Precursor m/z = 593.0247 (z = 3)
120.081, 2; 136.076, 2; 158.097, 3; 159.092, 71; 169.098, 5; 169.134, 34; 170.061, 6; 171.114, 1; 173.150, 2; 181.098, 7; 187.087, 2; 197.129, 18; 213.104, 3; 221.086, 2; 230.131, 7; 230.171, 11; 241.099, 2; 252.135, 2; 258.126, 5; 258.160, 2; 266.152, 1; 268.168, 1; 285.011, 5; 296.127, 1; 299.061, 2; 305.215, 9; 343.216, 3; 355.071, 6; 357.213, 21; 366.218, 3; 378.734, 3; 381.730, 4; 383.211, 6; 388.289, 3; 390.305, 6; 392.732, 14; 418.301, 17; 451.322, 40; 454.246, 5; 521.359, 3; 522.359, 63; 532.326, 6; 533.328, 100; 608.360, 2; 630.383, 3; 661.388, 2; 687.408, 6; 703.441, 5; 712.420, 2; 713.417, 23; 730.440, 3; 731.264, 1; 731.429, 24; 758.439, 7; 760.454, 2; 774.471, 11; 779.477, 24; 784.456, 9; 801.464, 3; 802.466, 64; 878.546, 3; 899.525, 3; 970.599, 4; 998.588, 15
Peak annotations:
* 451.322 = y1 +K[TMTpro]
* 522.359 = y2 +A
* 779.477 = y4 +WA
* 878.546 = y5 +V
* 418.301 = b1 +[TMTpro]-L
* 533.328 = b2 +D
* 630.383 = b3 +P
* 731.429 = b4 +T
* 802.466 = b5 +A
* 899.525 = b6 +P
* 998.588 = b7 +V
* 381.730 = y4-NH3^2+
* 713.417 = b4-H2O
* 784.456 = b5-H2O
* 390.305 = a1
* 774.471 = a5
* 970.599 = a7
* 169.098 = internal AP
* 169.134 = internal PV-CO
* 197.129 = internal PV
* 230.131 = internal WA-CO
* 258.126 = internal WA
* 268.168 = internal APV
* 383.211 = internal PVW
* 454.246 = internal APVW
* 159.092 = immonium W
* 305.215 = cleaved tag
Peptide matches:
1. [TMTpro]-LDPTAPVWAAK[TMTpro] | 99%
Precursor mass error: +5.2 ppm
Explained intensity: 79%
Backbone bonds with an ion: 9 of 10
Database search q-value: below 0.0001
From protein: SH3 and multiple ankyrin repeat domains protein 3 (Shank3, Q4ACU6)
Residues: 26-36
Taxon: Mus musculus
Precursor neutral mass: 1776.052 Da
Order taken from the database: W8-A9

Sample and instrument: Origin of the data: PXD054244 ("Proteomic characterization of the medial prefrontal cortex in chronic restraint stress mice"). This sample is of Mus musculus origin. Recorded for this sample: material: medial prefrontal cortex. The proteins were cleaved with trypsin. MS used: Orbitrap Fusion Lumos.